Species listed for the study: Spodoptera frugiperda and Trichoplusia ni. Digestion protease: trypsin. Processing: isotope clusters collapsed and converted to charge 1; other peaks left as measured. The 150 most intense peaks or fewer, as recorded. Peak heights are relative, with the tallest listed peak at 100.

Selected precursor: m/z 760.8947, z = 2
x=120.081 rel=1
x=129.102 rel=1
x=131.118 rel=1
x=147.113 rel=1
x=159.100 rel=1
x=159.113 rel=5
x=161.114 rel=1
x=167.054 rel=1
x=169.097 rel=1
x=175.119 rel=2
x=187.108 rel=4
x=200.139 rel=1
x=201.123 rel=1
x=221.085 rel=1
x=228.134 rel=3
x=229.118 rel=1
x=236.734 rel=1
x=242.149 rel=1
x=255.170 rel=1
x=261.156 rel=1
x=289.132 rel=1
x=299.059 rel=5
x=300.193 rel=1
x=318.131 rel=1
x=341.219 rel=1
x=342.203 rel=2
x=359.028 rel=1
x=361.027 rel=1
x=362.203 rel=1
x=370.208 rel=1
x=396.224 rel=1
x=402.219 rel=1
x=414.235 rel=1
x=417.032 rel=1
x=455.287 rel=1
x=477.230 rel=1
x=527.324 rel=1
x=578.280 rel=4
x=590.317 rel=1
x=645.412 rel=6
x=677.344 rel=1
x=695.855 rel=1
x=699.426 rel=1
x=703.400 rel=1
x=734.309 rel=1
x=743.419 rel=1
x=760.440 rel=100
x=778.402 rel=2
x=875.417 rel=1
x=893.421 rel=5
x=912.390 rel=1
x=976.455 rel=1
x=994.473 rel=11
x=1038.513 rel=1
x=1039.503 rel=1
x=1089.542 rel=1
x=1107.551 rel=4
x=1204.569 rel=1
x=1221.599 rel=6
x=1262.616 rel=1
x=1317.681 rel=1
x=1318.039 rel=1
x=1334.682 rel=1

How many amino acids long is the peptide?
Residues: 14.

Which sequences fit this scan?
1) SVINLTDTVTDTNK, very high

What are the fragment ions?
129.102 y1-18 | 147.113 y1 | 159.113 a2 | 169.097 b2-18 | 187.108 b2 | 200.139 int IN-28 | 201.123 int TV | 228.134 int IN | 261.156 y2 | 300.193 b3 | 318.131 int TDT | 341.219 int INL | 362.203 y3 | 396.224 b4-18 | 414.235 b4 | 477.230 y4 | 527.324 b5 | 578.280 y5 | 677.344 y6 | 778.402 y7 | 875.417 y8-18 | 893.421 y8 | 976.455 y9-18 | 994.473 y9 | 1089.542 y10-18 | 1107.551 y10 | 1204.569 y11-17 | 1221.599 y11 | 1334.682 y12